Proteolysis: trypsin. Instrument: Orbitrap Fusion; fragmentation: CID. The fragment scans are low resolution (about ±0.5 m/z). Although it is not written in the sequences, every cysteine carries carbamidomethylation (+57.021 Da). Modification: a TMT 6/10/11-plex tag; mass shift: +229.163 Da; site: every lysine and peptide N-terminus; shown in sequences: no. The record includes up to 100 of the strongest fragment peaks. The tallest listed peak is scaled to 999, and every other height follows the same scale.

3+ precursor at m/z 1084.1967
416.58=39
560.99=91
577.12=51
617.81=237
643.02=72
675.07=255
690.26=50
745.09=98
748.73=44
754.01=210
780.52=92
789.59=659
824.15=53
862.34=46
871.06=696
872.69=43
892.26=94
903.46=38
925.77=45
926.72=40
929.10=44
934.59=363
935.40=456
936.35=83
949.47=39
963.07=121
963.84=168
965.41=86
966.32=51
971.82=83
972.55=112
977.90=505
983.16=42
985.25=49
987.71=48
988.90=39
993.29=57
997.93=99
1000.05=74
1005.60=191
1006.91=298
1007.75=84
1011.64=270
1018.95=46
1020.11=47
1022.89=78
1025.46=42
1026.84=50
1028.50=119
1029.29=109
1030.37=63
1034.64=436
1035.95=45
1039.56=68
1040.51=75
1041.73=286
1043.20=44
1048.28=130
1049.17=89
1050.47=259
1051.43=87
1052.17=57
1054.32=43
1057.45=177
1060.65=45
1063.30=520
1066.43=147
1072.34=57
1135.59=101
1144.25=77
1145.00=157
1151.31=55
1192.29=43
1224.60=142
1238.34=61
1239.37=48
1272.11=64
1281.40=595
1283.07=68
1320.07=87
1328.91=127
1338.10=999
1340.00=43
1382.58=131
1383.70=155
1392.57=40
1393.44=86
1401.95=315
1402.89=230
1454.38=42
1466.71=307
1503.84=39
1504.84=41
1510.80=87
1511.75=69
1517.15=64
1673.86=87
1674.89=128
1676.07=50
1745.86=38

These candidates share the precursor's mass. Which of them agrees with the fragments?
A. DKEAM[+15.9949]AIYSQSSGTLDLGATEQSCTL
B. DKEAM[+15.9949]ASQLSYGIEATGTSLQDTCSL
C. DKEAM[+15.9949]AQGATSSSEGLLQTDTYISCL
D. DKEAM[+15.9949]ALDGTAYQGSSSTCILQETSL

Answer: D
b and y ions that find a matching peak: 7 for A, 8 for B, 8 for C and 26 for D.

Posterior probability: 99%
What each peak is: 690.26 y6, 1382.58 y13, 1510.80 y14 +Q, 1673.86 y15 +Y, 560.99 b6++, 617.81 b7++ +L, 675.07 b8++ +D, 754.01 b10++ +GT, 789.59 b11++ +A, 871.06 b12++ +Y, 935.40 b13++ +Q, 963.84 b14++ +G, 1006.91 b15++ +S, 1050.47 b16++ +S, 1145.00 b18++ +ST, 1224.60 b19++ +C, 1281.40 b20++ +I, 1338.10 b21++ +L, 1401.95 b22++ +Q, 1466.71 b23++ +E, 997.93 b15-H2O++, 1041.73 b16-H2O++, 1135.59 b18-H2O++, 1328.91 b21-H2O++, 1511.75 y14 isotope